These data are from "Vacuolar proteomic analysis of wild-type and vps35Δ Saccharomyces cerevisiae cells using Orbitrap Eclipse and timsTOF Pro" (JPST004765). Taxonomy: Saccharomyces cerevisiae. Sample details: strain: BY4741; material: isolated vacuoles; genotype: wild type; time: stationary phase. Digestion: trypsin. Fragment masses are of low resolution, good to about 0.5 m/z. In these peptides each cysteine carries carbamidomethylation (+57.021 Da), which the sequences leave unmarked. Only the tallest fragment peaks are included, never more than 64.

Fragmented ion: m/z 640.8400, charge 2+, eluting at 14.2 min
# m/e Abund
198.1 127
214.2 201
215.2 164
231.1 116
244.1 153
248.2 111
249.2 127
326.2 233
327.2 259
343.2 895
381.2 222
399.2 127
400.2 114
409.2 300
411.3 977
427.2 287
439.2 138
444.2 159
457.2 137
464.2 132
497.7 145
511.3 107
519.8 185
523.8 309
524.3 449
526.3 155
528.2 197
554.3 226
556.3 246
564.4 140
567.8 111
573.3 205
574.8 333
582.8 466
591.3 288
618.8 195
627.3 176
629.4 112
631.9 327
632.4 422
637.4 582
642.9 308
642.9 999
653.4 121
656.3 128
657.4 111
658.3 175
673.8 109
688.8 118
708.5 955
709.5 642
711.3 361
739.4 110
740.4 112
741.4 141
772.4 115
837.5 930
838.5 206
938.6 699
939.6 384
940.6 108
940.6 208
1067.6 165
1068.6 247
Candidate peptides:
1. VNETEAILYTK | 0.99
PTMs: none
Formula: C57H93N13O20
Monoisotopic mass: 1279.6660 Da
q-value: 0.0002
Source protein: Nucleoporin NUP57 (NUP57, P48837)
Location: 316-326
Protein's organism: Saccharomyces cerevisiae
Residues the ladder does not order: T10-K11
Interpreted peaks:
m/z 248.2: y2
m/z 411.3: y3
m/z 524.3: y4
m/z 637.4: y5
m/z 708.5: y6
m/z 837.5: y7
m/z 938.6: y8
m/z 1067.6: y9
m/z 591.3: y10(2+)
m/z 214.2: b2
m/z 343.2: b3
m/z 444.2: b4
m/z 573.3: b5
m/z 231.1: y2-NH3
m/z 326.2: b3-NH3
m/z 427.2: b4-NH3
m/z 556.3: b5-NH3
m/z 627.3: b6-NH3
m/z 739.4: b7-H2O
m/z 740.4: b7-NH3
m/z 631.9: p-H2O(2+)
m/z 838.5: y7 13C
m/z 939.6: y8 13C